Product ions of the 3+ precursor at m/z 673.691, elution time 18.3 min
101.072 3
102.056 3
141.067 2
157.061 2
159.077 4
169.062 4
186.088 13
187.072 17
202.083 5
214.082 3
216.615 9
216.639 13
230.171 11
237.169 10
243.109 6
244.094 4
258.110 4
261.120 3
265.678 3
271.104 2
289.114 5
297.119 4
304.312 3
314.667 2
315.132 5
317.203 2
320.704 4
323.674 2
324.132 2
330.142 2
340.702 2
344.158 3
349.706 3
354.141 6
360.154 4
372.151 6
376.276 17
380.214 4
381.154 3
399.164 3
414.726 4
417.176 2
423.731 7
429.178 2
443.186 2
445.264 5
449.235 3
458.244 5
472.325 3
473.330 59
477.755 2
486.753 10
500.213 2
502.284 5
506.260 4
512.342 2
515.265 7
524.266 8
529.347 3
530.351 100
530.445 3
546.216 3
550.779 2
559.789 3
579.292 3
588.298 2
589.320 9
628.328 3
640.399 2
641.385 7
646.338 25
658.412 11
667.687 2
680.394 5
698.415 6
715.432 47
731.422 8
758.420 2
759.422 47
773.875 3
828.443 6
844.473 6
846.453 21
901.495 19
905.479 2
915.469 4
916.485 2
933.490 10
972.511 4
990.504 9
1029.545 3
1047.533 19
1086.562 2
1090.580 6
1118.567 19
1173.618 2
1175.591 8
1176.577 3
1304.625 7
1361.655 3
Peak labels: 376.276 -> y1+ +K(+229.16) | 473.330 -> y2+ +P | 237.169 -> y2++ | 530.351 -> y3+ +G | 265.678 -> y3++ | 658.412 -> y4+ +Q | 715.432 -> y5+ +G | 844.473 -> y6+ +E | 901.495 -> y7+ +G | 1029.545 -> y9+ +GA | 1173.618 -> y11+ +SG | 317.203 -> b1+ +(+229.16)-S | 445.264 -> b2+ +Q | 502.284 -> b3+ +G | 589.320 -> b4+ +S | 646.338 -> b5+ +G | 759.422 -> b6+ +L | 846.453 -> b7+ +S | 933.490 -> b8+ +S | 990.504 -> b9+ +G | 1047.533 -> b10+ +G | 1118.567 -> b11+ +A | 1175.591 -> b12+ +G | 1304.625 -> b13+ +E | 1361.655 -> b14+ +G | 512.342 -> y3-H2O+ | 640.399 -> y4-H2O+ | 641.385 -> y4-NH3+ | 349.706 -> y5-NH3++ | 628.328 -> b5-H2O+ | 828.443 -> b7-H2O+ | 915.469 -> b8-H2O+ | 731.422 -> a6+ | 667.687 -> prec-H2O+++ | 159.077 -> int. GE-CO | 169.062 -> int. GE-H2O | 186.088 -> int. QG | 187.072 -> int. GE | 202.083 -> int. GSG | 243.109 -> int. GQG | 244.094 -> int. GEG | 258.110 -> int. AGE | 289.114 -> int. SSGG | 297.119 -> int. EGQ-H2O | 315.132 -> int. EGQ | 330.142 -> int. QGSG | 372.151 -> int. GEGQ | 101.072 -> Imm-Q | 102.056 -> Imm-E | 230.171 -> whole tag
Best match: (+229.16)-SQGSGLSSGGAGEGQGPK(+229.16)
Confidence: firm
Modified residues: a TMT 6/10/11-plex tag on the N-terminus and a TMT 6/10/11-plex tag on K18; Calculated monoisotopic mass: 2018.0434 Da; Backbone bonds with an ion: 17 of 17; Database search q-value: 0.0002; Residues the ladder does not order: none

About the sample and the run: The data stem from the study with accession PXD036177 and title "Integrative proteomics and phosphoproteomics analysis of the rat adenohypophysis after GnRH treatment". The sample under study is from Rattus norvegicus. Sample details: material: adenohypophysis; multiplexed conditions: negative control and GnRH (gonadorelin) treated. Protein digestion was performed with trypsin. MS2 spectra: HCD, acquired on Q Exactive HF.